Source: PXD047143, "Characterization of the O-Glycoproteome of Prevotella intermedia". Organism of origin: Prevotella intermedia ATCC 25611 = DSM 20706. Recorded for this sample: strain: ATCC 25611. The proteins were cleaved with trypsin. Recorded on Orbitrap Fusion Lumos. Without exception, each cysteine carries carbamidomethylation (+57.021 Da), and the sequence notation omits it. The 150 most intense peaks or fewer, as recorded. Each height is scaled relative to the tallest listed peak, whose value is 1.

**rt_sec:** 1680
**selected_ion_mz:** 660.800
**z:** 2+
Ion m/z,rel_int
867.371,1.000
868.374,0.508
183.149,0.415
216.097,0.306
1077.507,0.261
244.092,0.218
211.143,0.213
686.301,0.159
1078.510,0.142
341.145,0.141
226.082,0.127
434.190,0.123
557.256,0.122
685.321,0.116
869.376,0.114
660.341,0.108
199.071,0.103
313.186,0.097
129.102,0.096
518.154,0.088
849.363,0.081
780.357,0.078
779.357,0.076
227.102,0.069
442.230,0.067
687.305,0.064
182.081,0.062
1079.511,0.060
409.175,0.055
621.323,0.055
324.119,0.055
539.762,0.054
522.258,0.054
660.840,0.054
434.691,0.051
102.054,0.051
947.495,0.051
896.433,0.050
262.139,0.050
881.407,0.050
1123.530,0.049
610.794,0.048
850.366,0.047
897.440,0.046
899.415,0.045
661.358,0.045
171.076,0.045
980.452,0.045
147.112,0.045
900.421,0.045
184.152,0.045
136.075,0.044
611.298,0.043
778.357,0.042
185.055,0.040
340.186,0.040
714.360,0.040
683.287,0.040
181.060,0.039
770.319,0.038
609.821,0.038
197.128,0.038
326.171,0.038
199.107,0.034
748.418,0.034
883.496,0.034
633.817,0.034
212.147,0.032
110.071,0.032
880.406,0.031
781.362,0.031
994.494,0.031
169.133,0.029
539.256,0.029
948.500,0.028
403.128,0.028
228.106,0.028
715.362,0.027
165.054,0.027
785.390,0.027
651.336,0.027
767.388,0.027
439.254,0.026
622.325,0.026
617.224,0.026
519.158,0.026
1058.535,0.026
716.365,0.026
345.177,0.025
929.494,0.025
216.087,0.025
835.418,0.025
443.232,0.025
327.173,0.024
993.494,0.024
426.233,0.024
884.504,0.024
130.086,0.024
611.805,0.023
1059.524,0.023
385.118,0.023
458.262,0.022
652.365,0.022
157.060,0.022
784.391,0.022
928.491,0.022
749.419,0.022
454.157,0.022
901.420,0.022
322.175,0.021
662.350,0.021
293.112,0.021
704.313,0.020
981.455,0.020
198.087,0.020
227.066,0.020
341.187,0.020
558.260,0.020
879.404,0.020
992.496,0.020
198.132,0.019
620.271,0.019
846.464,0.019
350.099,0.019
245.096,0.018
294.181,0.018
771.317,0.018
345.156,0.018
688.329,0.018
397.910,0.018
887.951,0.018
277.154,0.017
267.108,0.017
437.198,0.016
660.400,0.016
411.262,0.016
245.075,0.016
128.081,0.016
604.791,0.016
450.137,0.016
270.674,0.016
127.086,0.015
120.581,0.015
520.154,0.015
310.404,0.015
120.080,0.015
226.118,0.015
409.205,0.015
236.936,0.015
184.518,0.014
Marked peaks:
182.08,y1 +Y
683.29,y5
770.32,y6 +S
867.37,y7 +P
434.19,y7^2
980.45,y8 +I
1077.51,y9 +P
539.26,y9^2
244.09,b2 +NE
341.15,b3 +P
293.11,y2-18
849.36,y7-18
226.08,b2-18
227.07,b2-17
324.12,b3-17
437.20,b4-17
216.10,a2
183.15,int. PI-28
199.11,int. EP-28
211.14,int. PI
227.10,int. EP
245.08,int. ED
313.19,int. PSK
322.18,int. EPI-18
340.19,int. EPI
345.18,int. SKE
442.23,int. PSKE
557.26,int. PSKED
652.37,int. PIPSKE
686.30,int. PSKEDE
102.05,imm. E
136.08,imm. Y
184.15,int. PI-28+i
212.15,int. PI+i
228.11,int. EP+i
245.10,b2+i
341.19,int. EPI+i
434.69,y7^2+i
443.23,int. PSKE+i
558.26,int. PSKED+i
687.31,int. PSKEDE+i
771.32,y6+i
850.37,y7-18+i
868.37,y7+i
869.38,y7+2i
981.46,y8+i
1078.51,y9+i
1079.51,y9+2i
Ranked matches:
  NEPIPSKEDEY - 0.99
Modifications: none | Formula: C57H85N13O23 | Monoisotopic mass: 1319.5881 Da | Explained intensity: 61% | Precursor neutral mass: 1319.585 Da | Termini: one end was not made by the enzyme | Residues the ladder does not order: N1-E2, K7-E10